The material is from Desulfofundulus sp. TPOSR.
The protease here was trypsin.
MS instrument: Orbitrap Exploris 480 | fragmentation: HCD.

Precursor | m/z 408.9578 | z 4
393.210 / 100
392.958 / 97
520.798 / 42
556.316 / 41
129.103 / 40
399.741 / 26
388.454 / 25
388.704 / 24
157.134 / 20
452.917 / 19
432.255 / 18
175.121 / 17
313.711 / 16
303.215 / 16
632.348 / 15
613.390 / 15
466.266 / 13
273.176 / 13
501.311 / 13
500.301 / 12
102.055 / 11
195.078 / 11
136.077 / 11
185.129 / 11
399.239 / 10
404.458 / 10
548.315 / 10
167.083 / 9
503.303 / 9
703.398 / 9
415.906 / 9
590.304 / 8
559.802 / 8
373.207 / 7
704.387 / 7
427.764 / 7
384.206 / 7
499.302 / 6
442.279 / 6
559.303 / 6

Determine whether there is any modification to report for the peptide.
Yes. The peptide carries the following: cyclisation to pyroglutamate on the N-terminus and oxidation on M2.

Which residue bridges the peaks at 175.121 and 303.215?
Observed 128.094, residue mass 128.095, matched to lysine (K).

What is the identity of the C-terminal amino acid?
R, arginine.

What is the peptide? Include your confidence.
  [-17.0265]-QM[+15.9949]EKWKEELEKR [confident]

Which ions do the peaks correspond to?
{"Imm-E": 102.055, "y1": 175.121, "b2-CH4SO": 195.078, "y4++": 273.176, "y2": 303.215, "y8+++": 373.207, "parent-CH4SO++++": 392.958, "y6-H2O++": 393.210, "parent-H2O++++": 404.458, "y9+++": 415.906, "y3": 432.255, "y7++": 466.266, "y8++": 559.303, "y8++ 13C": 559.802}